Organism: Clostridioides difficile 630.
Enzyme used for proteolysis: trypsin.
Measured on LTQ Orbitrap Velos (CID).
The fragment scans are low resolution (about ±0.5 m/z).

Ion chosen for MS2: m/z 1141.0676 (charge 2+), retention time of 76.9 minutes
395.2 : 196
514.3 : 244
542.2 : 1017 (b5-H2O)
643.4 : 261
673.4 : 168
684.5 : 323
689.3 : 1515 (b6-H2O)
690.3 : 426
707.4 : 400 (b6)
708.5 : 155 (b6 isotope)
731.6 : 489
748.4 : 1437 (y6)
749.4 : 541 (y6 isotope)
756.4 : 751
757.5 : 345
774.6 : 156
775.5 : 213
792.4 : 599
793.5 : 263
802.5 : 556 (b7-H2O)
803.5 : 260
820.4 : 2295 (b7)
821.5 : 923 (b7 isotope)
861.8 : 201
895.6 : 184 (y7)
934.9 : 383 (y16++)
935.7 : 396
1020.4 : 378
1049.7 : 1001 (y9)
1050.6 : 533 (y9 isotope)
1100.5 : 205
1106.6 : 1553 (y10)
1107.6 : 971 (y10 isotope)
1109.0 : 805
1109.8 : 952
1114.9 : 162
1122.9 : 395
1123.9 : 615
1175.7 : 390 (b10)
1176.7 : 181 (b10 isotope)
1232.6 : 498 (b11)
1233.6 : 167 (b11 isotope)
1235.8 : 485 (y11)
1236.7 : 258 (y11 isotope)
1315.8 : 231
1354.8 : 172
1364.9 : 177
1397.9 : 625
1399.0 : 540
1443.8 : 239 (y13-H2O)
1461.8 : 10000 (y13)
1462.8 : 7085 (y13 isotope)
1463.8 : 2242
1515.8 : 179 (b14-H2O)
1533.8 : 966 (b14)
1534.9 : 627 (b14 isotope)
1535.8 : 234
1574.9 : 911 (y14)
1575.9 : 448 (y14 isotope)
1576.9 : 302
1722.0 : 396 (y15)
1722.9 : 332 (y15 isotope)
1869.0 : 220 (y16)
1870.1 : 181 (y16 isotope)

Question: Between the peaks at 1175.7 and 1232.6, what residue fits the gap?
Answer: The difference is 56.9, which corresponds to glycine (G), residue mass 57.0.

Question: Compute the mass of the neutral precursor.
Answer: It is 2280.121 Da, since (m/z − 1.00728) × 2 gives that value.

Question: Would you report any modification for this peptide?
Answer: Yes, specifically oxidation on M6 and oxidation on M16.

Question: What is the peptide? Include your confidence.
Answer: ELGLFM(ox)IPEEGPGFPM(ox)FLPK
Certainty: high
Could also be: nothing close

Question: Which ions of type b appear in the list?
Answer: b6, b7, b10, b11 and b14.